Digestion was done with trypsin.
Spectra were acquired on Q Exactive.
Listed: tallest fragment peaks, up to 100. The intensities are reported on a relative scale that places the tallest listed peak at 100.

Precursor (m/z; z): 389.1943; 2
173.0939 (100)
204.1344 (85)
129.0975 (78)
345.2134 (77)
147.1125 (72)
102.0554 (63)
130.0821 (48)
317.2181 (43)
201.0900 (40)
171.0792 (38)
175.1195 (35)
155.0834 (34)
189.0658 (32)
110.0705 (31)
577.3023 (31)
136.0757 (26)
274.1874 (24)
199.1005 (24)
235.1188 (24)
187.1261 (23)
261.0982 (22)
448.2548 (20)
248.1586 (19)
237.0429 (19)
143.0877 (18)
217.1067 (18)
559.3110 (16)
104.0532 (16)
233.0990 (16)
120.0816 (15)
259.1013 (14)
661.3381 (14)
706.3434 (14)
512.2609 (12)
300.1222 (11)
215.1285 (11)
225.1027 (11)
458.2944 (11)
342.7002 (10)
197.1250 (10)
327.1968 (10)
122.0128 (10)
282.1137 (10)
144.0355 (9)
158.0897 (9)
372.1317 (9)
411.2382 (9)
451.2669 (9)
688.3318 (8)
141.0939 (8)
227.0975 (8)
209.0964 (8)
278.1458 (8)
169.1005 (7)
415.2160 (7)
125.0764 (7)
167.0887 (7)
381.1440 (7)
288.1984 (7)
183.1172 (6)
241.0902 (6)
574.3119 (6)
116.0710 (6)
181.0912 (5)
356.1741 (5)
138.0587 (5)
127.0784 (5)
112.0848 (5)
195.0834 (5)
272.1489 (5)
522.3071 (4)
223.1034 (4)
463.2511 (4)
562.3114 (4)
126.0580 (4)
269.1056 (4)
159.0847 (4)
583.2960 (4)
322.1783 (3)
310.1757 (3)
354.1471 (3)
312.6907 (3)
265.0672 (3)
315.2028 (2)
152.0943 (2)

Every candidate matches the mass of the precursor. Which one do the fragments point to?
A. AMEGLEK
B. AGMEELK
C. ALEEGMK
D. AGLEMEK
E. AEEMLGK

E, namely AEEMLGK. The number of matched b and y ions is 2 for A, 2 for B, 2 for C, 2 for D and 7 for E.

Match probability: 99%
Fragment annotation:
147.1125 → y1
204.1344 → y2
317.2181 → y3
448.2548 → y4
577.3023 → y5
706.3434 → y6
201.0900 → b2
688.3318 → y6-H2O
173.0939 → a2
102.0554 → imm E
104.0532 → imm M